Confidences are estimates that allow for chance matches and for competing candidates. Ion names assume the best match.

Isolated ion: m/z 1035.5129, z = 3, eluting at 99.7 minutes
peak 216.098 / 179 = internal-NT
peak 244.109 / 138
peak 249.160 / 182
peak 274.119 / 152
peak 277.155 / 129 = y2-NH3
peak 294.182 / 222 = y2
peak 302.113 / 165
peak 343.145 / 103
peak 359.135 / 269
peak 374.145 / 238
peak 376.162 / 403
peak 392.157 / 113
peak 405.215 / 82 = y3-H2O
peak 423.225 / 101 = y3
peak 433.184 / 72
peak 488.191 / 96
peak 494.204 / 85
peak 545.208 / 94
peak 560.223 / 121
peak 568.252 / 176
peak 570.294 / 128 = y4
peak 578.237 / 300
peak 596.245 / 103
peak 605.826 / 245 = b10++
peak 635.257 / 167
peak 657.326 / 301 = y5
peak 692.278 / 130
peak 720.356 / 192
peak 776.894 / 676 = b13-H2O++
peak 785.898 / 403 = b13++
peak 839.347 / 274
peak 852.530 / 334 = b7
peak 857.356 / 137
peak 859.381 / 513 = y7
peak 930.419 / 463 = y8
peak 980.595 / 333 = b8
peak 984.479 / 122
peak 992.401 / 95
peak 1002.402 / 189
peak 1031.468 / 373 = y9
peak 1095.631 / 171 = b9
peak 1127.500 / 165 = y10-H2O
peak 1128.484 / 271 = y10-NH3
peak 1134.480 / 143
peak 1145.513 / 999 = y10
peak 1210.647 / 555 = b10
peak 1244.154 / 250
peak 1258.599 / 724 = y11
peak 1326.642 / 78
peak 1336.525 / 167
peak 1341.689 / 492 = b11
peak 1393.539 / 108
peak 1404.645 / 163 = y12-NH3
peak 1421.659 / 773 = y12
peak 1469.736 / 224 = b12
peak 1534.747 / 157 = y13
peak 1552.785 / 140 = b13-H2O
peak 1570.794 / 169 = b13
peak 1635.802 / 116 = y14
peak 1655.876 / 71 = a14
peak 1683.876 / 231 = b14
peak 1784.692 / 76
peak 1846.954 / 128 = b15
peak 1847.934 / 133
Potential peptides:
- IINLREIQDDMQTLYINTASDSFEFK [confident, 99%]
PTMs: none
Chemical formula: C137H214N34O46S
Explained intensity: 66%
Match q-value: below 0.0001
Source protein: Structural maintenance of chromosomes flexible hinge domain-containing protein 1 (Smchd1, Q6P5D8)
Organism: Mus musculus
Observed mass: 3103.517 Da
Stretches of unproven order: I1-I7, S20-D21, F25-K26

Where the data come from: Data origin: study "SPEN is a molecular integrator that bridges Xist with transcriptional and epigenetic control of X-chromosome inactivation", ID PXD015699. This one is from Mus musculus. The proteins were cleaved with trypsin. Fragment spectra were generated by HCD and measured on Q Exactive HF-X.